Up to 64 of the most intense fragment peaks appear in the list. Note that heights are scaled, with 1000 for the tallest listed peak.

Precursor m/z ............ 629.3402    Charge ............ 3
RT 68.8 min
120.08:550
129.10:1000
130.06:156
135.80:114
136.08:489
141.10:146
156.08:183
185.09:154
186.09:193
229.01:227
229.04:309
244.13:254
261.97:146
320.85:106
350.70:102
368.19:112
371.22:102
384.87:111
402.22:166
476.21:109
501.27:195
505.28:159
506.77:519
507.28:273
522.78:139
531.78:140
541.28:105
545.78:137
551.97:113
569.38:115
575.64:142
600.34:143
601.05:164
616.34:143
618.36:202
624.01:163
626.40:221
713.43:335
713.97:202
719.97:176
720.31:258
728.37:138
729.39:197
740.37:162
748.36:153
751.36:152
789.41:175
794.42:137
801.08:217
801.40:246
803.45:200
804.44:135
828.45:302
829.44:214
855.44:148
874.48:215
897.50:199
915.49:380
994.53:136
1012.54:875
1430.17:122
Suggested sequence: [+57.0215]-KAFTIQGAPSDSGPLRIA
ID confidence: 45%
Close rivals: K[+57.0215]AFTIQGAPSDSGPLRIA (5%)
Neutral mass: 1884.999 Da
Ions assigned, taking the likeliest candidate:
1012.54 y10
120.08 b2-H2O 2+
506.77 y10 2+
915.49 y9
713.43 y7
828.45 y8
626.40 y6
874.48 b8
618.36 b5
803.45 b7
729.39 b6-NH3
402.22 b7 2+
505.28 b4
600.34 b5-H2O
994.53 y10-H2O
569.38 y5

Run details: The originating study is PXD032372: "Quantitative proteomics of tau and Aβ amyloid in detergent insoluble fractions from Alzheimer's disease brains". The specimen is from Homo sapiens. Proteolysis: Lys-N. How were the spectra acquired? On Orbitrap Eclipse, using HCD.